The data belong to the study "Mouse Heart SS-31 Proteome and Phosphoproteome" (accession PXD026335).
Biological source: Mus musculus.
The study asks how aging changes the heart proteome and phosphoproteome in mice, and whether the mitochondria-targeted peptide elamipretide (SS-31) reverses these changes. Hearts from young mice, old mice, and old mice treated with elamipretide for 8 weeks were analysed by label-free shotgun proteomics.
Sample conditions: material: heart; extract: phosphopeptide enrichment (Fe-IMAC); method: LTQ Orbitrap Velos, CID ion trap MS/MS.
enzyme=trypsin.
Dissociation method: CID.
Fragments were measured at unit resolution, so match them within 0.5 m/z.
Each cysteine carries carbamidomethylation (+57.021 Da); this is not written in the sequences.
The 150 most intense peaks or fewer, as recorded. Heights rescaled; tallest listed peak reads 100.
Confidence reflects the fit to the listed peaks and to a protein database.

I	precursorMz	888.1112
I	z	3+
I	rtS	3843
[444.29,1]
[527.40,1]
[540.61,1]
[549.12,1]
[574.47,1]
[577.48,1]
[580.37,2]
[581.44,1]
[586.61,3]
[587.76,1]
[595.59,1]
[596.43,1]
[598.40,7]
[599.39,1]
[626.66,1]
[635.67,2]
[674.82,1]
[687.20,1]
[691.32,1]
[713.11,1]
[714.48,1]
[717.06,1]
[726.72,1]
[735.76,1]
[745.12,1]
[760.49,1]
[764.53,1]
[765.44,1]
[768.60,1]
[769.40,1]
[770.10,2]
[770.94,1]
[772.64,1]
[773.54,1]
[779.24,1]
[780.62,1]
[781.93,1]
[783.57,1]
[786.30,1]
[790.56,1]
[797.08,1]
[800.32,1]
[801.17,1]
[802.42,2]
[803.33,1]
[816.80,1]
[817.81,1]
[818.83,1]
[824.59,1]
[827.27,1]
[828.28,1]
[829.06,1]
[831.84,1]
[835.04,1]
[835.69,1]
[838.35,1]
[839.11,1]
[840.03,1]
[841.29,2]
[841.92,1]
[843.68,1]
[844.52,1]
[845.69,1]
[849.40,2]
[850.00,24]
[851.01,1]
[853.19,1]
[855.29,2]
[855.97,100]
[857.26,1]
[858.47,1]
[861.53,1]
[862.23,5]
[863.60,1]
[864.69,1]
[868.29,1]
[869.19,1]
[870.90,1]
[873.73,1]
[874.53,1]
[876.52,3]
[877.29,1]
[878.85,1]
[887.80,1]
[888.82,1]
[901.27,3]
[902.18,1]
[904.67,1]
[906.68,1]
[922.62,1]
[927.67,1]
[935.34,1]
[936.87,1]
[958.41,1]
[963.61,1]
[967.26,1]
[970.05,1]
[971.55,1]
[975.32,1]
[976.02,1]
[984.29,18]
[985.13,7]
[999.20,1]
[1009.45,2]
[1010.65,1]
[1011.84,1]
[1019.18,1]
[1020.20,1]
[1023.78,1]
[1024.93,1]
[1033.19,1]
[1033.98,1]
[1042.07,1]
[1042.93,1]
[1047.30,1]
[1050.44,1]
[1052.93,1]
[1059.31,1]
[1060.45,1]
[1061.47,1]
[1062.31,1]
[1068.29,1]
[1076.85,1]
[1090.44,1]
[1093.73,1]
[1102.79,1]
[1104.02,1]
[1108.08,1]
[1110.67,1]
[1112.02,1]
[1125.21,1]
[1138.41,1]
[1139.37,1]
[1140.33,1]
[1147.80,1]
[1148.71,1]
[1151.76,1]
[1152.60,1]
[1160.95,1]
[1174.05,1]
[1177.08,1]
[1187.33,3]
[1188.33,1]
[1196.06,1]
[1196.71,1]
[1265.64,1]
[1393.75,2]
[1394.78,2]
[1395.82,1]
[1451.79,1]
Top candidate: AADRLPNLASPSAEGPPRPS[+79.9663]PGTAPR [low]
Annotated peaks:
- b20-H3PO4++, 984.29
- y6, 598.40
- y12-H3PO4++, 586.61
- b24-H2O++, 1187.33
- b18++, 901.27
- y12++, 635.67
- y23+++, 802.42
- b14, 1393.75
- b14 13C, 1394.78
- y6 13C, 599.39